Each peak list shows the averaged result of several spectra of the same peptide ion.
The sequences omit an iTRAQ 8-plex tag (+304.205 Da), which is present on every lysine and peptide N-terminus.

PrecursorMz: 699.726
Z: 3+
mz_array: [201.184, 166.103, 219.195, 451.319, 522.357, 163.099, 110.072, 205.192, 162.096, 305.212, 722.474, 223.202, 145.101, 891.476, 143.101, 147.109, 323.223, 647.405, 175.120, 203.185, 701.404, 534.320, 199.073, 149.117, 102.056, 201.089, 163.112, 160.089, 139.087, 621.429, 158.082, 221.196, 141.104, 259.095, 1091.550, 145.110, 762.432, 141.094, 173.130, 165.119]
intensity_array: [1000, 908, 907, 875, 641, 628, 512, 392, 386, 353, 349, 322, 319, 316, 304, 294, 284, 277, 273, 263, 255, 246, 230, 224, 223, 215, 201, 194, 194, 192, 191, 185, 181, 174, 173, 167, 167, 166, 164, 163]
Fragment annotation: y1 +K at 451.319, y2 +A at 522.357, y3 +V at 621.429, y4 +T at 722.474, b2 +TQ at 534.320, b3 +L at 647.405, b4 +N(deam) at 762.432, b5 +E at 891.476, b7 +AE at 1091.550, immonium E at 102.056, tag ion at 305.212
Putative IDs:
#1 TQLN(deam)EAEANVTVAK | 0.99
Modifications: deamidation on N4
Explained intensity: 28%
Bonds covered: 9 of 13
From protein: Multidrug resistance protein MdtE (mdtE, P37636)
Position in protein: 144-157
Organism: Escherichia coli

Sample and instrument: organism=Escherichia coli. Peptides were fragmented with HCD.